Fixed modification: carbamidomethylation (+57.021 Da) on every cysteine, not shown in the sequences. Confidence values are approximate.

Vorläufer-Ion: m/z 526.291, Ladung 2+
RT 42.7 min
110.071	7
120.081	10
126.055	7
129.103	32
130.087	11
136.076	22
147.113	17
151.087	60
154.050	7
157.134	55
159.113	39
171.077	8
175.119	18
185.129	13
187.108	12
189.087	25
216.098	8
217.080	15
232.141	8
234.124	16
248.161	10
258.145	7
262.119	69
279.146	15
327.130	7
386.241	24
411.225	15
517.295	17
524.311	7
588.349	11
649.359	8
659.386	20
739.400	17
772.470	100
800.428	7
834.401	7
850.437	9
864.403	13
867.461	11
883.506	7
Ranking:
#1 ALQSQIYTK (confidence 99%)
Chemical formula: C47H78N12O15; Monoisotopic mass: 1050.5710 Da; Share of listed intensity explained: 28%; Bond coverage: 6 of 8; Source protein: Vinculin (A0A8R2M8N6); Protein's organism: Bombyx mori; Observed mass: 1050.567 Da; Residues the ladder does not order: A1-L2, S4-Q5
Assigned peaks: 129.103: y1-H2O; 130.087: y1-NH3; 136.076: Y immonium; 147.113: y1; 157.134: a2; 185.129: b2; 248.161: y2; 411.225: y3; 524.311: y4; 739.400: y6; 850.437: y7-NH3; 867.461: y7

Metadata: Sample species: Bombyx mori. Sample details: material: whole animal; time: pupa, day 3 post-pupation; stage: pupa. Proteins were proteolysed with trypsin. Fragmentation: HCD; instrument: Orbitrap Exploris 480.